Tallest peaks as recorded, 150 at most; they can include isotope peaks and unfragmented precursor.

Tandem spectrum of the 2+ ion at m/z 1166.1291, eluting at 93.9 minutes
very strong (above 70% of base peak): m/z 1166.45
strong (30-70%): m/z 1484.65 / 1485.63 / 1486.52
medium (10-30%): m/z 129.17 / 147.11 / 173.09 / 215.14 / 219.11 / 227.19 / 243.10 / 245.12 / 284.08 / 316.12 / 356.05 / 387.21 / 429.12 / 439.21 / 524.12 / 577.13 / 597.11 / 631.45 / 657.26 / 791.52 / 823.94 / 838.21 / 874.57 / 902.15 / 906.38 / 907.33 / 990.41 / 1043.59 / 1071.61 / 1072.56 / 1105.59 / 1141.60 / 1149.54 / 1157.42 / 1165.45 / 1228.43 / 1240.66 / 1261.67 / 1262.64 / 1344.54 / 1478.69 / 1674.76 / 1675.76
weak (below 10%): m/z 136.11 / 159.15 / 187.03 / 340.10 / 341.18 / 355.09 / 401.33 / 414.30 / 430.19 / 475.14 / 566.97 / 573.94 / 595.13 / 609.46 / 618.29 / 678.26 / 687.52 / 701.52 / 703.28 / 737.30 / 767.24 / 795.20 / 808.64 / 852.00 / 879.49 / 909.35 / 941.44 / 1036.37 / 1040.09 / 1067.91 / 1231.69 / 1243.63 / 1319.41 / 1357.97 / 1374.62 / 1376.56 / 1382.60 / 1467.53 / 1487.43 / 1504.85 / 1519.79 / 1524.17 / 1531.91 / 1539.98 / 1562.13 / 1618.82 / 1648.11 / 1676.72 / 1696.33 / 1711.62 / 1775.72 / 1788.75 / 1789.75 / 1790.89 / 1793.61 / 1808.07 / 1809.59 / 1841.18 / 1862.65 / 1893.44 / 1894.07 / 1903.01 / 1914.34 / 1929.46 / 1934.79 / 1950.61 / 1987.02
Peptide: MLALIDPVHTVSLQQFVYEK, probability 99%
Precursor error: +3.9 ppm
Organism: Xenopus laevis
Ion assignments: 129.17 (y1-H2O), 1157.42 (parent-H2O++), 439.21 (y3), 429.12 (b4), 316.12 (b3), 1141.60 (y9), 838.21 (y14++), 245.12 (b2), 823.94 (b15++), 147.11 (y1), 990.41 (b9), 1478.69 (y12), 1674.76 (y14), 227.19 (b2-H2O), 1240.66 (y10), 657.26 (b6), 136.11 (Imm-Y), 941.44 (y7), 401.33 (a4), 430.19 (b4 iso1), 1903.01 (y16)

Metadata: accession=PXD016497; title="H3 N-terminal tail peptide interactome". The sample was taken from Xenopus laevis. Conditions of this sample: material: egg extract; extract: biotinylated H3.3 N-terminal tail peptide pull-down, streptavidin beads. Peptides were produced with trypsin as the protease. Mass spectrometer: Orbitrap Fusion. Fragmentation method: HCD. Low-resolution MS/MS; allow 0.5 m/z on fragment masses.